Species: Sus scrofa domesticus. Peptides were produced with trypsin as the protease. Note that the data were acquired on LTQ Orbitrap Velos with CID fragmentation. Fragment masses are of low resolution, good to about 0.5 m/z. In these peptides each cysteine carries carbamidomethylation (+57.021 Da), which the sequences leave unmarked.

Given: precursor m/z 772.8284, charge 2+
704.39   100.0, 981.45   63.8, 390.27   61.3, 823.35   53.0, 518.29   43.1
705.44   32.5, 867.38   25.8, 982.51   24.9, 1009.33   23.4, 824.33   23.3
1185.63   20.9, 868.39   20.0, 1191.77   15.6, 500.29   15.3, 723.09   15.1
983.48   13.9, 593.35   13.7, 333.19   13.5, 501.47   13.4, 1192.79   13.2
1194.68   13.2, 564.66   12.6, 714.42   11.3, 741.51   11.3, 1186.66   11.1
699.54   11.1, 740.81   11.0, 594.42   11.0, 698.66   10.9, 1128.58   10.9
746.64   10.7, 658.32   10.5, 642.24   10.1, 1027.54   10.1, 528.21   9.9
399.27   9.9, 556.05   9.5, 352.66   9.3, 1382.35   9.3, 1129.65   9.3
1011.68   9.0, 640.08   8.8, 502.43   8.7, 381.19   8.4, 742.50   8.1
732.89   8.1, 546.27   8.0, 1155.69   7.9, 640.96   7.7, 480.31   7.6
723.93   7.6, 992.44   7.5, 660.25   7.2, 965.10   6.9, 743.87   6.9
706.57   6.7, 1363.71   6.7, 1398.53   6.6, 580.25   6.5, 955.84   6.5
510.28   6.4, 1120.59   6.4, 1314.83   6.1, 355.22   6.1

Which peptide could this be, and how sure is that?
ETEGM[Oxidation]NYWQGWK 0.99

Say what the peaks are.
y2 at 333.19, y3 at 390.27, b4-H2O at 399.27, y4-H2O at 500.29, y4 at 518.29, b5-H2O at 546.27, y9^2 at 593.35, b6-H2O at 660.25, y5 at 704.39, y5 13C at 705.44, b7-H2O at 823.35, y6 at 867.38, y7 at 981.45, y7 13C at 982.51, b8-H2O at 1009.33, b8 at 1027.54, y8 at 1128.58, y8 13C at 1129.65, y9 at 1185.63, y9 13C at 1186.66, b11 at 1398.53

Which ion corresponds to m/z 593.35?
The identity of the m/z 593.35 peak is y9^2: the last 9 residues (GMNYWQGWK), charge 2+.

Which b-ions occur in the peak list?
b8 and b11.